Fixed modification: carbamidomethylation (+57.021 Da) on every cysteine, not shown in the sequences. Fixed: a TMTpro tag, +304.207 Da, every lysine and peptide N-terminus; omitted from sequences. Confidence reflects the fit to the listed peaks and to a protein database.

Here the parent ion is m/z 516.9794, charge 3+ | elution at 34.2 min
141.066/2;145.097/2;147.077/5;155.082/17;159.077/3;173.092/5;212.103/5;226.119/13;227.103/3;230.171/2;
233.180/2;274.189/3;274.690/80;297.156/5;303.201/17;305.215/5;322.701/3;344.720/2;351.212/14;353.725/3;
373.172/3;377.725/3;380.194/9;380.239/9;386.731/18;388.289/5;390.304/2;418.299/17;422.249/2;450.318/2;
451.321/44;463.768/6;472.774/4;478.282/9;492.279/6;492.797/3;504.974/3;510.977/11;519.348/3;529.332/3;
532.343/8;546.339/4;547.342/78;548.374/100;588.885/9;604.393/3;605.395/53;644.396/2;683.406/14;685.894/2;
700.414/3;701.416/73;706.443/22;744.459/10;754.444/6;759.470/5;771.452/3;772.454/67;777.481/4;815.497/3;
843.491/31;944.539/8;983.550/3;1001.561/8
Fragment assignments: 451.321: y1; 548.374: y2; 274.690: y2++; 605.395: y3; 303.201: y3++; 706.443: y4; 353.725: y4++; 777.481: y5; 418.299: b1; 547.342: b2; 644.396: b3; 701.416: b4; 772.454: b5; 843.491: b6; 944.539: b7; 1001.561: b8; 344.720: y4-H2O++; 759.470: y5-H2O; 380.239: y5-H2O++; 492.797: y8-H2O++; 529.332: b2-H2O; 683.406: b4-H2O; 754.444: b5-H2O; 983.550: b8-H2O; 390.304: a1; 519.348: a2; 744.459: a5; 815.497: a6; 510.977: parent-H2O+++; 141.066: internal TG-H2O; 145.097: internal AT-CO; 155.082: internal PG; 159.077: internal TG; 173.092: internal AT; 226.119: internal PGA; 227.103: internal EP; 297.156: internal PGAA; 305.215: tag ion
Best match: LEPGAATGPK
Conf.: near certain, 99%
Competing matches: nothing close
Monoisotopic mass: 1547.9168 Da | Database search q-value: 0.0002 | Source protein: Membrane-associated phosphatidylinositol transfer protein 2 (Pitpnm2, Q6ZPQ6) | Location: 1326-1335 | Neutral mass: 1547.916 Da

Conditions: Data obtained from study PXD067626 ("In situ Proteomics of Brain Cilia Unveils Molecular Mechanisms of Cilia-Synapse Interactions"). Sample: Mus musculus. The protease here was trypsin. Fragmentation by HCD.